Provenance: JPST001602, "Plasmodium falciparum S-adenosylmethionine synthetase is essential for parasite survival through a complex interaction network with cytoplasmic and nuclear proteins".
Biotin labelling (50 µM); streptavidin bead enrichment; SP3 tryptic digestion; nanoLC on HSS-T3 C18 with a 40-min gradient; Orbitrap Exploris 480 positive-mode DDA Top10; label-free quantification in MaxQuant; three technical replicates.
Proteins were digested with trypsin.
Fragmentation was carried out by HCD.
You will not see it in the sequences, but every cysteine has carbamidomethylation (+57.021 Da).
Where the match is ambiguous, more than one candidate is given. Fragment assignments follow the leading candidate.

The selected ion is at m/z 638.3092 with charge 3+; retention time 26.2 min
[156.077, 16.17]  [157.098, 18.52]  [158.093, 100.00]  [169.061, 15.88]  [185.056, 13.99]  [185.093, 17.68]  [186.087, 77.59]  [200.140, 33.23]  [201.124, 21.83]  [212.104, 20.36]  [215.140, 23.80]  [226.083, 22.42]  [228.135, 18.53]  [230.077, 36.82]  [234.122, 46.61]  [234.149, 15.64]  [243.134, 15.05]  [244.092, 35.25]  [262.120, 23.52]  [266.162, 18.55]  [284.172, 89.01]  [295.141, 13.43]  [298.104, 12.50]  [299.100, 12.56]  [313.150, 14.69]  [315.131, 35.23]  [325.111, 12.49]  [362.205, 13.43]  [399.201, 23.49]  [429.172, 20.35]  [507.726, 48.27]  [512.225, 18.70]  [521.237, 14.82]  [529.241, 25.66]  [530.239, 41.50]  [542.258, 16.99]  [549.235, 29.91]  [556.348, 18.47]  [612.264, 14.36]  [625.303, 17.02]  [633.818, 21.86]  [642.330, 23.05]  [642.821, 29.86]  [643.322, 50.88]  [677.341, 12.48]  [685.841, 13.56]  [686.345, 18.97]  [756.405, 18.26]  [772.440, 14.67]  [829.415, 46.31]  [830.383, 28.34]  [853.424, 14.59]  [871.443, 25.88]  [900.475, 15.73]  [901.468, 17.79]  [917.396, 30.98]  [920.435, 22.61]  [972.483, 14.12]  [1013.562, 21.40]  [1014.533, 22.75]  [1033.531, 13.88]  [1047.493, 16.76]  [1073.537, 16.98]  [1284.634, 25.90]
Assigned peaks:
- y(2) +HK, 284.17
- y(3) +N[+0.9840], 399.20
- y(4) +M, 530.24
- y(5) +I, 643.32
- y(6) +L, 756.41
- y(7) +D, 871.44
- y(8) +T, 972.48
- y(9) +T, 1073.54
- y(11) +PN, 1284.63
- y(11)^2, 642.82
- y(12)^2 +S, 686.35
- b(2) +NA, 186.09
- b(3) +E, 315.13
- b(4) +N, 429.17
- b(5) +I, 542.26
- y(2)-18, 266.16
- y(7)-18, 853.42
- y(11)-18^2, 633.82
- b(2)-17, 169.06
- b(3)-17, 298.10
- b(6)-17, 612.26
- a(2), 158.09
- SP-28 internal, 157.10
- SP internal, 185.09
- NI-28 internal, 200.14
- IS internal, 201.12
- PN internal, 212.10
- EN-18 internal, 226.08
- NI internal, 228.14
- EN internal, 244.09
- PNT-18 internal, 295.14
- PNT internal, 313.15
Plausible peptides:
* NAENISPNTTDLIMN[+0.9840]HK	99%
Elemental formula: C79H129N23O30S; Intensity explained: 57%; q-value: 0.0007; Neutral mass: 1911.906 Da; Stretches of unproven order: N1-A2, P7-N8, H16-K17